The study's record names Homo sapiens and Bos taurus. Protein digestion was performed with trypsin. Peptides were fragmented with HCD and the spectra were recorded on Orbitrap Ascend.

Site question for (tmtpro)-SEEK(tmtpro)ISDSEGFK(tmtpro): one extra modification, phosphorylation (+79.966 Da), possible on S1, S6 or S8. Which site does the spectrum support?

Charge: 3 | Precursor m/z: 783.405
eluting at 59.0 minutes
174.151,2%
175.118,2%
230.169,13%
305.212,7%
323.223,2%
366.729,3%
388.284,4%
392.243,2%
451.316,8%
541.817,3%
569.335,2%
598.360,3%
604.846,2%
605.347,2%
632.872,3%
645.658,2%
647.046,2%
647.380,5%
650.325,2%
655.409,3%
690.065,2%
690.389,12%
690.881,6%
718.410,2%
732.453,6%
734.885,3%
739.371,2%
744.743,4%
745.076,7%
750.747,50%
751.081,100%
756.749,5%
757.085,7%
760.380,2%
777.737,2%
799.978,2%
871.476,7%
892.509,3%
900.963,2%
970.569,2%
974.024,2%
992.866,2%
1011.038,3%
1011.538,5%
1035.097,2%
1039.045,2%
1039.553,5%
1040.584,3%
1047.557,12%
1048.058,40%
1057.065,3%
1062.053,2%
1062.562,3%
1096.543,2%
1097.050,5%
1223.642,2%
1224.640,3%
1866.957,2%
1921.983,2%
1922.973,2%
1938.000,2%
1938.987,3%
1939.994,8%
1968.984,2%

b7^2 at 739.371 and y5 at 871.476 will fit S6 but will not fit S8. Ion(s) b1 at 392.243, b4^2 at 541.817 and b5^2 at 598.360: match for S6, no match for S1. S6 bears the modification, and the peptide is (tmtpro)-SEEK(tmtpro)IS(ph)DSEGFK(tmtpro).

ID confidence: 99%
Peaks accounted for: 305.212 cleaved tag; 392.243 b1; 451.316 y1; 541.817 b4^2; 598.360 b5^2; 632.872 b6-H3PO4^2; 650.325 b3; 655.409 y3; 690.389 b7-H3PO4^2; 739.371 b7^2; 750.747 p-H3PO4^3; 751.081 p-H3PO4^3 13C; 777.737 p-NH3^3; 871.476 y5